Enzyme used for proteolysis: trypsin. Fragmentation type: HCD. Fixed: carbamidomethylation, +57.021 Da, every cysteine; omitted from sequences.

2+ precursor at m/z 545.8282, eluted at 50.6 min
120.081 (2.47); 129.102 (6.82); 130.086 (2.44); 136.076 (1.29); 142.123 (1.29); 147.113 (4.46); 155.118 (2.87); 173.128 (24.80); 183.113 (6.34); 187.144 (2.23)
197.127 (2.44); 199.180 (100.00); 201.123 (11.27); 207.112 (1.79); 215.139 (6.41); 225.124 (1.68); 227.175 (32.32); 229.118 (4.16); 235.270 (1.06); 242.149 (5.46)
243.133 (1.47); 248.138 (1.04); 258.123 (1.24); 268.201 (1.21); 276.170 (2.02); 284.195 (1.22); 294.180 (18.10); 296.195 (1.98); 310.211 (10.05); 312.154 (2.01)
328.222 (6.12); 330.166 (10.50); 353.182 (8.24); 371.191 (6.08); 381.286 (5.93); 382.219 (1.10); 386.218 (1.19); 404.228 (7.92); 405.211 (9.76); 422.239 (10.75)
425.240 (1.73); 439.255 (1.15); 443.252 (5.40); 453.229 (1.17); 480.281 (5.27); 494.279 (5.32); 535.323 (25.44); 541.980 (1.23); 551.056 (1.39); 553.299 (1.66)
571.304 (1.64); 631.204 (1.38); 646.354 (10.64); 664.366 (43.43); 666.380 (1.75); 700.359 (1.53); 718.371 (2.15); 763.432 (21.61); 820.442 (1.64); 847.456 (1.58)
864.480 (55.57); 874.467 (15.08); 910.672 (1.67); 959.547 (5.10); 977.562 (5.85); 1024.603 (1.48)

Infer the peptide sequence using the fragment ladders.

The 2+ precursor ion, m/z 545.8282, has neutral mass 1089.642 Da.

y ladder, read from the C-terminal end, beginning with water plus a proton (19.018):
y1 147.113: +128.095 = K
y2 294.180: +147.067 = F
y3 422.239: +128.059 = Q
y4 535.323: +113.084 = L/I
y5 664.366: +129.043 = E
y6 763.432: +99.066 = V
y7 864.480: +101.048 = T
y8 977.562: +113.082 = L/I
Interval from the last y ion to the full peptide (MH+): 113.09 = L/I

b ions, from the N-terminus, starting at a proton (1.007):
b2 227.175: +226.168 = maybe L/I + L/I
b3 328.222: +101.047 = T

The matching peptide is LLTVELQFK; 1089.643 Da is its calculated mass. The mass differences alone cannot distinguish L from I.

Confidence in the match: 0.99
Peaks accounted for: 147.11 = y1, 294.18 = y2, 422.24 = y3, 535.32 = y4, 664.37 = y5, 763.43 = y6, 382.22 = y6(2+), 864.48 = y7, 977.56 = y8, 227.18 = b2, 328.22 = b3, 129.10 = y1-H2O, 130.09 = y1-NH3, 276.17 = y2-H2O, 404.23 = y3-H2O, 405.21 = y3-NH3, 646.35 = y5-H2O, 847.46 = y7-NH3, 959.55 = y8-H2O, 480.28 = y8-H2O(2+), 310.21 = b3-H2O, 199.18 = a2, 173.13 = internal-TV-CO, 183.11 = internal-TV-H2O, 187.14 = internal-LT-CO, 197.13 = internal-LT-H2O, 201.12 = internal-TV, 215.14 = internal-LT, 225.12 = internal-EL-H2O, 229.12 = internal-VE, 242.15 = internal-LQ, 243.13 = internal-EL, 312.15 = internal-TVE-H2O, 330.17 = internal-TVE, 353.18 = internal-ELQ-H2O, 371.19 = internal-ELQ, 443.25 = internal-LTVE, 120.08 = immonium F